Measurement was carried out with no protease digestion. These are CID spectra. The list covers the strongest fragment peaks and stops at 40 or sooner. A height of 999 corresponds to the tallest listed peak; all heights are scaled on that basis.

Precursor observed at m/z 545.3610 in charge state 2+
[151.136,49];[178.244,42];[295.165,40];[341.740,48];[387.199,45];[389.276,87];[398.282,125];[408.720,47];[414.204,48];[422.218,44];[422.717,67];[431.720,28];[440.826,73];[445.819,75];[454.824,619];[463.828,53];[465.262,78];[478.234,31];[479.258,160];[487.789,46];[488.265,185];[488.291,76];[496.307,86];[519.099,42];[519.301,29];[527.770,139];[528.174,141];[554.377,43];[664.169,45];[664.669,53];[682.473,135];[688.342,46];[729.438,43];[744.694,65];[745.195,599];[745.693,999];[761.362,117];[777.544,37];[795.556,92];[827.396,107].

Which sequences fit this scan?
GRKVLKLLY
Confidence: firm
Close rivals: none found

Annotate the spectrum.
295.17 (y2 +LY); 554.38 (b5); 682.47 (b6 +K); 341.74 (b6++); 795.56 (b7 +L); 398.28 (b7++); 454.82 (b8++ +L); 777.54 (b7-H2O); 389.28 (b7-H2O++); 445.82 (b8-H2O++)

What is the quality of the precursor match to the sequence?
Calculation gives m/z 545.3608, hence an error of +0.4 ppm.

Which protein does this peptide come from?
E3 ubiquitin-protein ligase DTX3L (DTX3L, Q8TDB6), residues 670 to 678.

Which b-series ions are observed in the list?
b5, b6, b7 and b8.

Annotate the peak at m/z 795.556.
m/z 795.556 represents b7, namely the first 7 residues (GRKVLKL), charge 1+.